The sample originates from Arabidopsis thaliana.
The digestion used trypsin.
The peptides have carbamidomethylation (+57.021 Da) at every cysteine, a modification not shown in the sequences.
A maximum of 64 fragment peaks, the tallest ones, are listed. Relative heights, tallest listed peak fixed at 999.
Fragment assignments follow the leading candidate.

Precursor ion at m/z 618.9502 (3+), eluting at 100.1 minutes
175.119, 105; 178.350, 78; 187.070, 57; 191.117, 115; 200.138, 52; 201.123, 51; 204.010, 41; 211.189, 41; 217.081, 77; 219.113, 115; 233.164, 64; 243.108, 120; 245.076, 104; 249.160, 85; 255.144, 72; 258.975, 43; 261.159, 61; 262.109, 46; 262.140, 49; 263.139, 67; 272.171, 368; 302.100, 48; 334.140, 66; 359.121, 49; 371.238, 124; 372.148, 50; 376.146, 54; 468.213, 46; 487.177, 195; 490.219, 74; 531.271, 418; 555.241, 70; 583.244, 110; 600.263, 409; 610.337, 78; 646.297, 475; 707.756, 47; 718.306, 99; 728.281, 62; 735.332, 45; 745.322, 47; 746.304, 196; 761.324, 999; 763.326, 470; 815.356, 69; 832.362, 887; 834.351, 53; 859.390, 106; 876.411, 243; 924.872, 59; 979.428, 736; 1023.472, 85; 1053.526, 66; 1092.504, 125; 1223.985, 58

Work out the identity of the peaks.
175.12 [y1 +R], 272.17 [y2 +P], 371.24 [y3 +V], 531.27 [y4 +C], 646.30 [y5 +D], 761.32 [y6 +D], 832.36 [y7 +A], 979.43 [y8 +F], 490.22 [y8^2], 1092.50 [y9 +I], 245.08 [b2 +DE], 359.12 [b3 +N], 487.18 [b4 +Q], 600.26 [b5 +L], 763.33 [b6 +Y], 876.41 [b7 +I], 1023.47 [b8 +F], 255.14 [y2-NH3], 746.30 [b6-NH3], 859.39 [b7-NH3], 217.08 [a2], 735.33 [a6], 187.07 [int AD], 191.12 [int FA-CO], 219.11 [int FA], 233.16 [int IF-CO], 243.11 [int NQ], 261.16 [int IF], 302.10 [int ADD], 334.14 [int FAD], 372.15 [int ENQ]

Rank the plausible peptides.
DENQLYIFADDCVPR (prob. 99%)

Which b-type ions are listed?
b2, b3, b4, b5, b6, b7 and b8.

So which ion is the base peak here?
The peak at m/z 761.324 is y6: the last 6 residues (DDCVPR), charge 1+.

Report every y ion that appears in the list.
y1, y2, y3, y4, y5, y6, y7, y8 and y9.

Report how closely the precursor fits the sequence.
Expected m/z 618.9491; deviation +1.8 ppm.